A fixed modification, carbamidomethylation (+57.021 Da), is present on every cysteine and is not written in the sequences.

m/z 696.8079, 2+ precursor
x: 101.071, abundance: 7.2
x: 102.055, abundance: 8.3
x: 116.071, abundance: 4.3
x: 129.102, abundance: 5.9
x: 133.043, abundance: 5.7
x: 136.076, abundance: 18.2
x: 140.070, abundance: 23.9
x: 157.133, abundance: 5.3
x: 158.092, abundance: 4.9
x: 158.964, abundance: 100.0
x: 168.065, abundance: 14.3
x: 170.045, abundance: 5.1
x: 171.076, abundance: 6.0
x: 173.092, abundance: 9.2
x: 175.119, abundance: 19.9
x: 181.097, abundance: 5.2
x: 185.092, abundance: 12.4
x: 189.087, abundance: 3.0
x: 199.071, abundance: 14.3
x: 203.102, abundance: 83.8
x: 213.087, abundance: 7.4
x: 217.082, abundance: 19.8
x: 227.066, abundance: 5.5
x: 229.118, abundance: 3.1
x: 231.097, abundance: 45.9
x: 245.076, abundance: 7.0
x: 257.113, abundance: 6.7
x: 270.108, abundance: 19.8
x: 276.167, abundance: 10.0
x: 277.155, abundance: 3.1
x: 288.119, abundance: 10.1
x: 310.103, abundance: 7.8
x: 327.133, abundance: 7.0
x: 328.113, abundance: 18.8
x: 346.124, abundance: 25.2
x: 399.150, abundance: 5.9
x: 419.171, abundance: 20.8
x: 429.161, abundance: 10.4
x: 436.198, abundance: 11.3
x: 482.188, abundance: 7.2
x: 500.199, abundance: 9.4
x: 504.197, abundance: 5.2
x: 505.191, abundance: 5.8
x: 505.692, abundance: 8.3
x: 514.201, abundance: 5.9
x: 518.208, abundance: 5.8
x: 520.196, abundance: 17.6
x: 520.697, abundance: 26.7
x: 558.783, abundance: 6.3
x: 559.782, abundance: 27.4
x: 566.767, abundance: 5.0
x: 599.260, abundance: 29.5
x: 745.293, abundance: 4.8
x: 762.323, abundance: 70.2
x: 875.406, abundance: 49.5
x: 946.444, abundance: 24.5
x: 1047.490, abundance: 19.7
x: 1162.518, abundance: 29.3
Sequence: TEDTAIYYCTR
Estimated confidence: 0.99
Alternatives: -
Molecular formula: C59H89N15O22S
Precursor error: -1.1 ppm
Explained intensity: 66%
Measured neutral mass: 1391.601 Da
Order taken from the database: T1-E2
Peak labels: a2 = 203.102 | y5 = 762.323 | y6 = 875.406 | b2 = 231.097 | y4 = 599.260 | y9 = 1162.518 | b3 = 346.124 | y7 = 946.444 | y3-NH3 = 419.171 | y1 = 175.119 | int. DT = 217.082 | int. DTA-H2O = 270.108 | y8 = 1047.490 | b3-H2O = 328.113 | immonium Y = 136.076 | int. DT-H2O = 199.071 | y3 = 436.198 | b4-H2O = 429.161 | int. DTA = 288.119 | y2 = 276.167 | b5-H2O = 500.199 | int. TA = 173.092 | immonium E = 102.055 | b2-H2O = 213.087 | int. ED = 245.076 | int. YY = 327.133 | b5 = 518.208 | immonium C(cam) = 133.043 | int. ED-H2O = 227.066 | y1-NH3 = 158.092 | y5-NH3 = 745.293 | int. IY = 277.155 | int. DT-CO = 189.087

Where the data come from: The specimen is from Rattus norvegicus. The sample: method: nanoLC-MS/MS, data-dependent acquisition, label-free. Digestion enzyme: trypsin.